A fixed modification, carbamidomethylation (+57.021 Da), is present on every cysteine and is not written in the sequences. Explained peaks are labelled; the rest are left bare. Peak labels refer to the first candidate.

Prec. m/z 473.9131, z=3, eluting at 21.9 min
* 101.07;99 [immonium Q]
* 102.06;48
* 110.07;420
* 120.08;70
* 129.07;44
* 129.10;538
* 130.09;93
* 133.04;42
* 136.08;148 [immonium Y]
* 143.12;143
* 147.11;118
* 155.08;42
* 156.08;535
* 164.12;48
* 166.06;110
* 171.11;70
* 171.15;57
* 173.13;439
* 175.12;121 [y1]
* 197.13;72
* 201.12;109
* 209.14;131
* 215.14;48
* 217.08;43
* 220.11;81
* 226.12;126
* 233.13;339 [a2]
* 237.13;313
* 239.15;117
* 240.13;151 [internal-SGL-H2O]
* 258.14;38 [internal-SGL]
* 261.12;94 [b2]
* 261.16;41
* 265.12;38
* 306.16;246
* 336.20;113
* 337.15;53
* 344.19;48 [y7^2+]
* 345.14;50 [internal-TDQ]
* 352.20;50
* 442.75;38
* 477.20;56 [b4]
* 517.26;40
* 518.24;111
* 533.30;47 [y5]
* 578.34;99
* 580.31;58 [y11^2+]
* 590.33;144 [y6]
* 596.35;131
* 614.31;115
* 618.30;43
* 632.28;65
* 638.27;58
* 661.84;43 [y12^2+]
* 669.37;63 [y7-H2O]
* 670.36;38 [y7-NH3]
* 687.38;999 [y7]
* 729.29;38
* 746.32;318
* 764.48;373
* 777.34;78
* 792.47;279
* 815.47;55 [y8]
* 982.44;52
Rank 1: PYTDQKPGTSGLR
Estimated probability: 0.99
Modifications: none; Matched intensity: 29%; Bond coverage: 8 of 12; Protein match: Phosphoglucomutase 1 (efcab7, A0A671W698); Position in protein: 71-83; Taxon: Sparus aurata; Residues whose order the peaks leave open: T3-D4, T9-L12

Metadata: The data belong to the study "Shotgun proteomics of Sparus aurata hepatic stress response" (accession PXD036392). Origin (species): Sparus aurata. The sample: material: liver; trial: net handling; time: 45 days. The enzyme used for digestion was trypsin. Instrument used: Q Exactive.